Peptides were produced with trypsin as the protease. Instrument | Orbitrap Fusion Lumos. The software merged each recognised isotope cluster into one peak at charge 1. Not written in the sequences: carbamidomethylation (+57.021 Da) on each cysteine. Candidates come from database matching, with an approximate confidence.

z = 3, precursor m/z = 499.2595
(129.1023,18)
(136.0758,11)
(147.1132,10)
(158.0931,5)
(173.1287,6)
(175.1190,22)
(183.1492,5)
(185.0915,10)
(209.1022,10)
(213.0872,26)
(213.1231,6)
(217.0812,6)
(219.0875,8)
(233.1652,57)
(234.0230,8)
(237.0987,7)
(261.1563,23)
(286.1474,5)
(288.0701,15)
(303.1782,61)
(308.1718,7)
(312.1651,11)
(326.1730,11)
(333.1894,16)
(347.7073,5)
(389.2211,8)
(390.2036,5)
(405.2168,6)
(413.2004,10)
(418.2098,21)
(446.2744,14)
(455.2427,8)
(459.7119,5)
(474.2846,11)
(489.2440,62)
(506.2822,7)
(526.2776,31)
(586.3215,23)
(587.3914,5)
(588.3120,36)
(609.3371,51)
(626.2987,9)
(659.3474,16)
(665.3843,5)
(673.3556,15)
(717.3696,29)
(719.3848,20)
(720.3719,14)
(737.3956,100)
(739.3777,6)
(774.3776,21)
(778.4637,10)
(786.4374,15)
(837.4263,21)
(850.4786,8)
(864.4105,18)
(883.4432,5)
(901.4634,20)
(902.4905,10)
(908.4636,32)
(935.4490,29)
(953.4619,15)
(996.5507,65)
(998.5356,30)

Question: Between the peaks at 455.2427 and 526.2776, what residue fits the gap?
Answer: The difference is 71.0349, which corresponds to alanine (A), residue mass 71.0371.

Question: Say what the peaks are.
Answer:
489.2440  y(4)
303.1782  y(2)
588.3120  y(5)
908.4636  b(9)
526.2776  b(5)
175.1190  y(1)
774.3776  y(7)
418.2098  y(3)
837.4263  b(8)
659.3474  y(6)
953.4619  y(9)-NH3
312.1651  b(6)(2+)
455.2427  b(4)
308.1718  b(3)
158.0931  y(1)-NH3

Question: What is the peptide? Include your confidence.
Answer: {"LGHFAPVDAVADQR": 0.99}